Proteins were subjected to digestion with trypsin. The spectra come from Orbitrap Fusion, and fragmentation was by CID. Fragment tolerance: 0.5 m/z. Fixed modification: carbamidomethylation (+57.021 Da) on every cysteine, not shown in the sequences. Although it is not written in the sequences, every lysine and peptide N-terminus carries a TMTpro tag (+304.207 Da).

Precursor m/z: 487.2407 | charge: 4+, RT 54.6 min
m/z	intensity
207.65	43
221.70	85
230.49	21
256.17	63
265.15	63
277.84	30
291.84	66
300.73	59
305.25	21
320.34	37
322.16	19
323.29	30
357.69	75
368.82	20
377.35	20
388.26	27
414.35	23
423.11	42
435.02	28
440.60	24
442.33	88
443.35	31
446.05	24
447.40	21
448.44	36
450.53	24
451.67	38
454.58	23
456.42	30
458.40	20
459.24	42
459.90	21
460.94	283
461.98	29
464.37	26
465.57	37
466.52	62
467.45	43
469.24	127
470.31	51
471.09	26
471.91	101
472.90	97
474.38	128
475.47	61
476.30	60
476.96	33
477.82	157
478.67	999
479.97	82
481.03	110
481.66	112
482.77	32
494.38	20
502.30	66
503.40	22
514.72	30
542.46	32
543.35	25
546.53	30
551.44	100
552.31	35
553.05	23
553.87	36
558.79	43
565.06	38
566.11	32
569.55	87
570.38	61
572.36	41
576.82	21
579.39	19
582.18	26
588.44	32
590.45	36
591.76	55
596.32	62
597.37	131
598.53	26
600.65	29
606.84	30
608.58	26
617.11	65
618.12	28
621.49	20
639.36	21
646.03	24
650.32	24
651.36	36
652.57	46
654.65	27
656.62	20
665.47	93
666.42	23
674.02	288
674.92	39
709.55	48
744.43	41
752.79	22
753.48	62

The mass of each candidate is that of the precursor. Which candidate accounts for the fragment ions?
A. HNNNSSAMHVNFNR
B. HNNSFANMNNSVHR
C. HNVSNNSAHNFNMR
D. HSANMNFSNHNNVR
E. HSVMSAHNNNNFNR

The answer is D, HSANMNFSNHNNVR.

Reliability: 99%
Peak identities:
y3 388.26
y5 639.36
y9++ 551.44
y11++ 674.02
b1 442.33
b1++ 221.70
b8++ 597.37
b1 13C 443.35